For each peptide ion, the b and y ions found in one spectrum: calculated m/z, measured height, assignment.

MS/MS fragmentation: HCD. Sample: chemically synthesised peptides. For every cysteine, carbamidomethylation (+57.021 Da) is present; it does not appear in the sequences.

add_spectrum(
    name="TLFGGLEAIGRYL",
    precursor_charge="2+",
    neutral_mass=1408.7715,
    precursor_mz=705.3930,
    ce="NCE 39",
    peaks={132.102: (24, "y_1"), 215.139: (91, "b_2"), 295.165: (19, "y_2"), 451.266: (12, "y_3"), 508.288: (63, "y_4"), 621.372: (38, "y_5"), 692.409: (81, "y_6"), 821.452: (66, "y_7"), 934.536: (14, "y_8"), 991.557: (34, "y_9"), 1048.579: (100, "y_10"), 1195.647: (97, "y_11")}
)

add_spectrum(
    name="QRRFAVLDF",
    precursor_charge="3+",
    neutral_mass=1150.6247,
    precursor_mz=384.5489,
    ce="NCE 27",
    peaks={166.086: (38, "y_1"), 281.113: (5, "y_2"), 330.190: (5, "b_5 2+"), 379.725: (19, "b_6 2+"), 436.267: (18, "b_7 2+"), 493.780: (100, "b_8 2+")}
)

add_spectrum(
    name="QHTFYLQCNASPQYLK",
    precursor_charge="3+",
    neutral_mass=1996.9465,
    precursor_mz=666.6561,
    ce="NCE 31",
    peaks={147.113: (19, "y_1"), 260.197: (12, "y_2"), 266.125: (15, "b_2"), 324.689: (10, "y_5 2+"), 339.156: (3, "b_5 2+"), 367.172: (7, "b_3"), 395.698: (8, "b_6 2+"), 423.260: (23, "y_3"), 459.727: (6, "b_7 2+"), 514.241: (16, "b_4"), 539.742: (1, "b_8 2+"), 540.761: (4, "y_9 2+"), 551.319: (4, "y_4"), 596.764: (1, "b_9 2+"), 632.282: (12, "b_10 2+"), 648.372: (100, "y_5"), 677.304: (75, "b_5"), 735.404: (74, "y_6"), 790.388: (49, "b_6"), 806.441: (47, "y_7"), 918.447: (19, "b_7"), 920.484: (46, "y_8"), 1078.477: (3, "b_8"), 1080.514: (44, "y_9"), 1192.520: (4, "b_9"), 1208.573: (4, "y_10")}
)

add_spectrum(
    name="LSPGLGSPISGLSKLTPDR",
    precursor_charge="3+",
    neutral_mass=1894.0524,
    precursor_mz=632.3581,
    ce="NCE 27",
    peaks={175.119: (7, "y_1"), 201.123: (15, "b_2"), 355.198: (6, "b_4"), 365.216: (1, "y_6 2+"), 387.199: (6, "y_3"), 408.732: (2, "y_7 2+"), 468.282: (7, "b_5"), 488.246: (9, "y_4"), 493.785: (1, "y_9 2+"), 537.301: (5, "y_10 2+"), 601.330: (12, "y_5"), 612.335: (1, "b_7"), 642.370: (45, "y_12 2+"), 685.886: (20, "y_13 2+"), 709.388: (1, "b_8"), 714.396: (100, "y_14 2+"), 729.425: (3, "y_6"), 770.938: (33, "y_15 2+"), 799.449: (64, "y_16 2+"), 816.457: (7, "y_7"), 847.975: (68, "y_17 2+"), 891.491: (6, "y_18 2+"), 929.541: (1, "y_8"), 966.525: (3, "b_11"), 986.563: (2, "y_9"), 1073.595: (4, "y_10"), 1186.679: (1, "y_11"), 1283.732: (4, "y_12")}
)

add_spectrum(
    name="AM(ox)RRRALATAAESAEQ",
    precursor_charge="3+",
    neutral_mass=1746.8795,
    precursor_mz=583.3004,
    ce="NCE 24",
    peaks={147.076: (61, "y_1"), 276.119: (12, "y_2"), 347.156: (3, "y_3"), 379.714: (1, "b_6 2+"), 434.188: (4, "y_4"), 593.335: (4, "b_11 2+"), 657.857: (16, "b_12 2+"), 687.383: (1, "b_5"), 701.373: (4, "b_13 2+"), 736.891: (61, "b_14 2+"), 801.412: (100, "b_15 2+")}
)

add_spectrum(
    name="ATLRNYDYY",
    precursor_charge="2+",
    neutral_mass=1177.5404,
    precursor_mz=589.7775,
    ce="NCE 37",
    peaks={173.092: (5, "b_2"), 182.081: (28, "y_1"), 345.145: (6, "y_2"), 442.277: (8, "b_4"), 556.320: (7, "b_5"), 719.383: (4, "b_6"), 834.410: (100, "b_7"), 893.379: (2, "y_6"), 997.474: (4, "b_8"), 1006.463: (3, "y_7"), 1107.510: (1, "y_8")}
)

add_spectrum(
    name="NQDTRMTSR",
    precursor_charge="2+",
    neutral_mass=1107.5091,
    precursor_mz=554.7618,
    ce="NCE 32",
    peaks={175.119: (24, "y_1"), 243.109: (10, "b_2"), 262.151: (3, "y_2"), 363.199: (5, "y_3"), 376.198: (100, "y_6 2+"), 433.711: (5, "y_7 2+"), 494.239: (9, "y_4"), 497.740: (4, "y_8 2+"), 615.284: (3, "b_5"), 650.340: (2, "y_5"), 746.325: (2, "b_6"), 751.388: (2, "y_6"), 934.405: (7, "b_8")}
)

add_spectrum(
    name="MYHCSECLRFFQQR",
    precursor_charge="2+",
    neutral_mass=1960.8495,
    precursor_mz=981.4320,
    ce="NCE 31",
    peaks={175.119: (97, "y_1"), 303.178: (16, "y_2"), 431.236: (21, "y_3"), 432.170: (100, "b_3"), 578.305: (32, "y_4"), 592.201: (17, "b_4"), 725.373: (36, "y_5"), 765.851: (17, "y_11 2+"), 808.275: (25, "b_6"), 834.380: (21, "y_12 2+")}
)

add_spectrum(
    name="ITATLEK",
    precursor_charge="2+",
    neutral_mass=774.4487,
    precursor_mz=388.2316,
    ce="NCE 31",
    peaks={147.113: (12, "y_1"), 215.139: (22, "b_2"), 276.155: (21, "y_2"), 286.176: (1, "b_3"), 387.224: (6, "b_4"), 389.239: (18, "y_3"), 490.287: (19, "y_4"), 561.324: (60, "y_5"), 662.372: (100, "y_6")}
)

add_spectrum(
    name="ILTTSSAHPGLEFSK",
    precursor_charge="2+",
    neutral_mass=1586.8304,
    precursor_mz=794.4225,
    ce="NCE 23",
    peaks={147.113: (4, "y_1"), 227.175: (21, "b_2"), 234.145: (13, "y_2"), 328.223: (9, "b_3"), 381.213: (13, "y_3"), 429.271: (2, "b_4"), 510.256: (6, "y_4"), 516.303: (4, "b_5"), 630.815: (24, "y_12 2+"), 674.372: (3, "b_7"), 677.854: (3, "b_13 2+"), 681.338: (100, "y_13 2+"), 737.880: (25, "y_14 2+"), 777.414: (79, "y_7"), 811.431: (58, "b_8"), 914.473: (26, "y_8"), 985.510: (10, "y_9"), 1072.542: (21, "y_10"), 1078.589: (7, "b_11"), 1159.574: (21, "y_11"), 1207.632: (12, "b_12"), 1260.622: (15, "y_12"), 1354.700: (7, "b_13"), 1361.670: (26, "y_13"), 1441.732: (7, "b_14")}
)

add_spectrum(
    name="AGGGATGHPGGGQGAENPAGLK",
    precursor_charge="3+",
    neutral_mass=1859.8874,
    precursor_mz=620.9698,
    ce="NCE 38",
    peaks={129.066: (73, "b_2"), 147.113: (31, "y_1"), 159.113: (2, "y_3 2+"), 186.087: (32, "b_3"), 243.109: (35, "b_4"), 243.158: (3, "y_5 2+"), 260.197: (13, "y_2"), 314.146: (11, "b_5"), 317.218: (42, "y_3"), 388.255: (11, "y_4"), 439.199: (3, "b_12 2+"), 485.308: (100, "y_5"), 531.739: (2, "b_14 2+"), 599.351: (38, "y_6"), 609.274: (12, "b_8"), 626.818: (41, "y_14 2+"), 695.347: (10, "y_15 2+"), 723.858: (9, "y_16 2+"), 728.394: (33, "y_7"), 737.327: (3, "b_18 2+"), 763.348: (4, "b_10"), 774.382: (14, "y_17 2+"), 799.431: (13, "y_8"), 809.900: (5, "y_18 2+"), 820.370: (11, "b_11"), 838.411: (11, "y_19 2+"), 856.452: (44, "y_9"), 866.922: (10, "y_20 2+"), 877.391: (9, "b_12"), 895.432: (15, "y_21 2+"), 984.511: (3, "y_10"), 1005.450: (5, "b_13"), 1041.532: (5, "y_11"), 1062.471: (5, "b_14"), 1098.554: (6, "y_12"), 1155.575: (13, "y_13"), 1252.628: (75, "y_14")}
)

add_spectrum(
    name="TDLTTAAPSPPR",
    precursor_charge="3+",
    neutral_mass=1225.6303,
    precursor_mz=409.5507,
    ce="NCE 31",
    peaks={175.119: (23, "y_1"), 185.116: (9, "y_3 2+"), 217.082: (18, "b_2"), 272.172: (12, "y_2"), 277.158: (50, "y_5 2+"), 312.677: (2, "y_6 2+"), 330.166: (6, "b_3"), 369.224: (85, "y_3"), 456.257: (60, "y_4"), 553.309: (100, "y_5"), 563.299: (3, "y_11 2+"), 603.298: (3, "b_6"), 624.346: (10, "y_6"), 674.336: (3, "b_7"), 695.383: (2, "y_7")}
)

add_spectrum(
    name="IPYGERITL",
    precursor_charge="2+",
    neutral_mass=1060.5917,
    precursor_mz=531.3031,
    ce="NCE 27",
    peaks={132.102: (2, "y_1"), 211.144: (6, "b_2"), 233.150: (1, "y_2"), 358.690: (1, "b_6 2+"), 374.207: (1, "b_3"), 415.232: (1, "b_7 2+"), 426.235: (2, "y_7 2+"), 465.756: (3, "b_8 2+"), 474.761: (100, "y_8 2+"), 502.335: (1, "y_4"), 631.377: (1, "y_5"), 688.399: (19, "y_6"), 716.373: (2, "b_6"), 829.457: (1, "b_7"), 851.462: (29, "y_7"), 930.504: (1, "b_8"), 948.515: (19, "y_8")}
)